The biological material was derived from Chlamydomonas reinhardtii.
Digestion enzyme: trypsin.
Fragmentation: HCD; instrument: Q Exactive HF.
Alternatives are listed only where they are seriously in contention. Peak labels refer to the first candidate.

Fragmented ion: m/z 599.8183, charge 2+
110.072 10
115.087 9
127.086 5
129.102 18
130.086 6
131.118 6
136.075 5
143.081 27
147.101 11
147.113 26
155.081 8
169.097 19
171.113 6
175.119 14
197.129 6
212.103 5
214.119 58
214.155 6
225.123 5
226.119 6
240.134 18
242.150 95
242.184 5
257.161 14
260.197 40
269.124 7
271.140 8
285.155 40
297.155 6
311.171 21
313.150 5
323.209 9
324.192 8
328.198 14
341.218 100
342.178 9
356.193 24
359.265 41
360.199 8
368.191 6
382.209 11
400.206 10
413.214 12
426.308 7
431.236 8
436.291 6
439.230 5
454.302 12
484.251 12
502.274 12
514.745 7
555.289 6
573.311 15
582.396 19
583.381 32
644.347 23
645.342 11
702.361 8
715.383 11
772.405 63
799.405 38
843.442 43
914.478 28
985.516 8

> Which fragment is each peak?
y(1) (175.119), y(4) (360.199), y(5) (431.236), y(6) (502.274), y(7) (573.311), y(8) (644.347), y(9) (715.383), y(10) (772.405), y(11) (843.442), y(12) (914.478), y(13) (985.516), b(2) (143.081), b(3) (214.119), b(4) (285.155), b(5) (356.193), b(7) (484.251), b(8) (555.289), a(2) (115.087), a(4) (257.161), a(5) (328.198), internal-AAAG (271.140)

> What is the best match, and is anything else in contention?
AAAAAAGAAAAAGAGR (prob. 99%)

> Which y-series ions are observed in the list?
y1, y4, y5, y6, y7, y8, y9, y10, y11, y12 and y13.

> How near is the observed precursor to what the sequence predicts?
m/z calculated: 599.8180. Resulting error: +0.5 ppm.

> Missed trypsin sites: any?
No site was missed.

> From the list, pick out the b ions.
b2, b3, b4, b5, b7 and b8.